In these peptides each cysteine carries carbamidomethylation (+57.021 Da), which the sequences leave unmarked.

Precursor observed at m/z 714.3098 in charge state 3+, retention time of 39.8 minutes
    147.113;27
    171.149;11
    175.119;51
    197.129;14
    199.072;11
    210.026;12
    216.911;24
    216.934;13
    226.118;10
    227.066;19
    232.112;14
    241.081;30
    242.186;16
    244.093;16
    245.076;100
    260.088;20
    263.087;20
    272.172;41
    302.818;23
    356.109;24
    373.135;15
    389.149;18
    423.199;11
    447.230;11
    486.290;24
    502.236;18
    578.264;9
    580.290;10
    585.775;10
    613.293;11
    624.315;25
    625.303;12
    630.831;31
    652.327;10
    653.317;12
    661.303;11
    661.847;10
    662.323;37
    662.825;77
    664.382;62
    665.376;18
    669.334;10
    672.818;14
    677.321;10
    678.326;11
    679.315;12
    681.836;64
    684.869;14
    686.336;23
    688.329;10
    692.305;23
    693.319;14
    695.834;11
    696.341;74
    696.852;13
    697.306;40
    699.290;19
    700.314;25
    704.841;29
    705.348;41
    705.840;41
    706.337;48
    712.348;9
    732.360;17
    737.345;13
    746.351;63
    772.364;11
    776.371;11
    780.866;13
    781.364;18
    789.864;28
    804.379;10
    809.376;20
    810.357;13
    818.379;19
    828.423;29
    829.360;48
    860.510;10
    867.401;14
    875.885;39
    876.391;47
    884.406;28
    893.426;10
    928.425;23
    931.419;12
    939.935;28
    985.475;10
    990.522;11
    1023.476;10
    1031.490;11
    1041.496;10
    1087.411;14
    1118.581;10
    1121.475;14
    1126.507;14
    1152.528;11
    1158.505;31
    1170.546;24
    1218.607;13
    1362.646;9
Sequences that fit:
  LKDLGHPVEEEDESGDQED, probability 0.99
Modified residues: none | Elemental formula: C87H133N23O40 | Theoretical neutral mass: 2139.9080 Da | Mass error: -0.2 ppm | Intensity explained: 31% | From protein: General vesicular transport factor p115 (Uso1, Q9Z1Z0) | Residues: 927-945 | Organism: Mus musculus | Observed mass: 2139.908 Da | Termini: one end was not made by the enzyme | Residues whose order the peaks leave open: L1-K2, D3-H6, P7-V8, E18-D19
Ions assigned: b_2 at 242.19, y_2-H2O at 245.08, internal SGD at 260.09, y_2 at 263.09, y_3-H2O at 373.14, internal DLGH at 423.20, b_11²⁺ at 624.32, b_6 at 664.38, b_12-H2O²⁺ at 672.82, b_12²⁺ at 681.84, b_13-H2O²⁺ at 737.35, b_13²⁺ at 746.35, b_14-H2O²⁺ at 780.87, b_14-NH3²⁺ at 781.36, b_14²⁺ at 789.86, b_15-H2O²⁺ at 809.38, b_15²⁺ at 818.38, b_8 at 860.51, b_16²⁺ at 875.89, b_16²⁺ M+1 at 876.39, b_17-NH3²⁺ at 931.42, b_17²⁺ at 939.94, b_10 at 1118.58, b_12 at 1362.65

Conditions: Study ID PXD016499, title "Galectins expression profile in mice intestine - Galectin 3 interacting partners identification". Sample source (organism): Mus musculus. Experimental condition: strain: C57BL/6; material: jejunum enterocytes. The digesting enzyme was trypsin. Fragmented by HCD.